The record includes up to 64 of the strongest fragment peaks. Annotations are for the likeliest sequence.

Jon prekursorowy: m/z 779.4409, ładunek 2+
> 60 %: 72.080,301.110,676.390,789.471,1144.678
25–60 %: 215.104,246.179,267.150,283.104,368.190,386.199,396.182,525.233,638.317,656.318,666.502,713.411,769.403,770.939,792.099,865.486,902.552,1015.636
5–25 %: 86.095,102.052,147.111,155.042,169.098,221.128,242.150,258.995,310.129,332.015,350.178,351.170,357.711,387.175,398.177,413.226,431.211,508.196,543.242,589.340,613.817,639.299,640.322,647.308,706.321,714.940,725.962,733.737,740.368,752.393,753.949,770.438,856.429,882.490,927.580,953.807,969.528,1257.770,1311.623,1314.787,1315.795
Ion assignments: 72.080 imm V | 86.095 imm L/I | 147.111 y1 | 246.179 y2 | 283.104 b3-H2O | 301.110 b3 | 396.182 b4-H2O | 431.211 int(LSTE) | 525.233 b5-H2O | 543.242 b5 | 638.317 b6-H2O | 639.299 b6-NH3 | 656.318 b6 | 676.390 y6 | 752.393 b7-NH3 | 769.403 b7 | 770.438 prec-H2O 2+ | 770.939 prec-NH3 2+ | 789.471 y7 | 882.490 b8 | 902.552 y8 | 969.528 b9 | 1015.636 y9 | 1144.678 y10 | 1257.770 y11 | 1314.787 y12 | 1315.795 y12 iso1
Sequences that fit:
1. ENGIELILSTEIVK: 0.99
Modified residues: none | Chemical formula: C69H120N16O24 | Matched intensity: 57% | Bonds covered: 10 of 13 | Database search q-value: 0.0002 | Protein: monodehydroascorbate reductase (NADH) (L484_013778, W9QI51) | Residues the ladder does not order: E1-N2, T10-I12

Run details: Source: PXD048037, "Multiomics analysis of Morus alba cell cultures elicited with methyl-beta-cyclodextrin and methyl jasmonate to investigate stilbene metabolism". Sample origin: Morus alba. The protease used was trypsin. For these measurements the instrument was 6550 iFunnel Q-TOF LC/MS and fragmentation was done by CID.